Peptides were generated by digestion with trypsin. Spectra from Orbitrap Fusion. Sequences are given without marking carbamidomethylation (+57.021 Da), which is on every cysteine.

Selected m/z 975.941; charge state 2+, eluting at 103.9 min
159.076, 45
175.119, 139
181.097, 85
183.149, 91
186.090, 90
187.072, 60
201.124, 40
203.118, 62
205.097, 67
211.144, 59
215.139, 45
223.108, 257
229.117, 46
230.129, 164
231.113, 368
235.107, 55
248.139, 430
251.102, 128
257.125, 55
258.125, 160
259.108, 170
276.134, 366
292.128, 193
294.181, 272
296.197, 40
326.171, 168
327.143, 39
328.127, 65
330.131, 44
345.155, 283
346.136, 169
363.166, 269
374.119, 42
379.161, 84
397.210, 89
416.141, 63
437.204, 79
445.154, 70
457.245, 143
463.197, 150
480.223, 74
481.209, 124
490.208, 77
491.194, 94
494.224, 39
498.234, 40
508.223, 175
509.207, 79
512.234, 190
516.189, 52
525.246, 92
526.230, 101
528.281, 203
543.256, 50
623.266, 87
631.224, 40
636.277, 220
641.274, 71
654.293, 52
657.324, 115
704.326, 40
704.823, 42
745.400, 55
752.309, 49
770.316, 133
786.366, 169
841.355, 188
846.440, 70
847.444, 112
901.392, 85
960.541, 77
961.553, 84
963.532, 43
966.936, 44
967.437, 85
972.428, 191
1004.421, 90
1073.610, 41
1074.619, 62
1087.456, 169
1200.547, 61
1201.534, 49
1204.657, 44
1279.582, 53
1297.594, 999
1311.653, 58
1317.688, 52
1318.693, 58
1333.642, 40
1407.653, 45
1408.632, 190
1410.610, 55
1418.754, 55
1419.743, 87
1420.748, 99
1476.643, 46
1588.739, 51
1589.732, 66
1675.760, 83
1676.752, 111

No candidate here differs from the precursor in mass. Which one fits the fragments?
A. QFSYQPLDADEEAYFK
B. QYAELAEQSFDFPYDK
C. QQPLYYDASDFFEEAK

A, peptide QFSYQPLDADEEAYFK. Ion matches (b and y): 15 for A, 3 for B and 2 for C.

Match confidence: very high
Peak assignments:
294.181 y2
457.245 y3
528.281 y4
657.324 y5
786.366 y6
901.392 y7
972.428 y8
1087.456 y9
1200.547 y10
1297.594 y11
1675.760 y14
276.134 b2
363.166 b3
526.230 b4
654.293 b5
1279.582 y11-H2O
1407.653 y12-H2O
1408.632 y12-NH3
704.326 y12-H2O++
704.823 y12-NH3++
258.125 b2-H2O
259.108 b2-NH3
345.155 b3-H2O
346.136 b3-NH3
508.223 b4-H2O
509.207 b4-NH3
636.277 b5-H2O
248.139 a2
498.234 a4
966.936 parent-H2O++
159.076 internal DA-CO
183.149 internal PL-CO
187.072 internal DA
201.124 internal LD-CO
211.144 internal PL
223.108 internal SY-CO
229.117 internal LD
235.107 internal FS
251.102 internal SY
292.128 internal YQ
326.171 internal PLD
330.131 internal EEA
374.119 internal DEE
379.161 internal SYQ
397.210 internal PLDA
445.154 internal ADEE
512.234 internal PLDAD
641.274 internal PLDADE
967.437 parent-H2O++ isotope
1676.752 y14 isotope